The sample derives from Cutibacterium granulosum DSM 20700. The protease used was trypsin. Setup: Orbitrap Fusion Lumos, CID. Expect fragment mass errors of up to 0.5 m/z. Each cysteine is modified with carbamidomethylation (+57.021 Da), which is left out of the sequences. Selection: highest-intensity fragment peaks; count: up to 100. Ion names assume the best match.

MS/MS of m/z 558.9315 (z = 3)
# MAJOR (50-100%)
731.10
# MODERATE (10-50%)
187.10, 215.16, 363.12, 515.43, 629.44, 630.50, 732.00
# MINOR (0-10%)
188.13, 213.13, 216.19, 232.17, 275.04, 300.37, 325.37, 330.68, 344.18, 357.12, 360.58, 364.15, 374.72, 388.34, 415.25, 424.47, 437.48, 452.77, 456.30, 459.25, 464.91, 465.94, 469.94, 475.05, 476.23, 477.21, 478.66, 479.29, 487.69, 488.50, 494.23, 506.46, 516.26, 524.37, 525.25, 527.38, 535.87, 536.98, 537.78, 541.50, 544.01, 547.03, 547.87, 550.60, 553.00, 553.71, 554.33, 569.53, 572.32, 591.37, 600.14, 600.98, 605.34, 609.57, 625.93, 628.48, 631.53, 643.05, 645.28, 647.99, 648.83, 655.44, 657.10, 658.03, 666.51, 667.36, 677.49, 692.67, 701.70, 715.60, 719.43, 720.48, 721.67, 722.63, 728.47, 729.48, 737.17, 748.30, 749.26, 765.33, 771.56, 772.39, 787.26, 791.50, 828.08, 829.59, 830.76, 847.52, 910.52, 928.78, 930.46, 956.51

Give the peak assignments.
y12²⁺ at 731.10 | a2 at 187.10 | b2 at 215.16 | y3 at 363.12 | y11²⁺ at 666.51 | y4 at 476.23 | y6 at 719.43 | y4-NH3 at 459.25 | b8²⁺ at 478.66 | y5 at 605.34 | b4 at 415.25 | y6 iso1 at 720.48 | y3 iso1 at 364.15 | y4 iso1 at 477.21

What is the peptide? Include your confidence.
- TIEACHMLNELGMR	firm, 99%